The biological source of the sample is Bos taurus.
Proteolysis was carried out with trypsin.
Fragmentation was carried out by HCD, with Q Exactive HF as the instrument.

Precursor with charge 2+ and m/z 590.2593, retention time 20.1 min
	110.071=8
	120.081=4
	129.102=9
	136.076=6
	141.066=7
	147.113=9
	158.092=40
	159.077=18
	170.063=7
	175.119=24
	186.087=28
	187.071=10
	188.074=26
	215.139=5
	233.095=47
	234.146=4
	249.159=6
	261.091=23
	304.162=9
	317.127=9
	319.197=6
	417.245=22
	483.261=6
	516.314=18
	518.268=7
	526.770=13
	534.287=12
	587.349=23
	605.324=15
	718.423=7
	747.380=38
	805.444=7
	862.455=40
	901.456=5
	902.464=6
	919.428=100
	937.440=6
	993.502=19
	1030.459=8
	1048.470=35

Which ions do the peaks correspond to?
y1 = 175.119, y2 = 304.162, y3 = 417.245, y4 = 516.314, y5 = 587.349, y6 = 747.380, y8 = 919.428, y9 = 1048.470, b2 = 261.091, y1-NH3 = 158.092, y9-H2O = 1030.459, a2 = 233.095, internal-EG-CO = 159.077, internal-EG = 187.071

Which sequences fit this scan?
1) MEGDC(+57.02)AVLER (99%)

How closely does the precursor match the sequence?
The theoretical value, m/z 590.2603, yields a relative error of -1.6 ppm.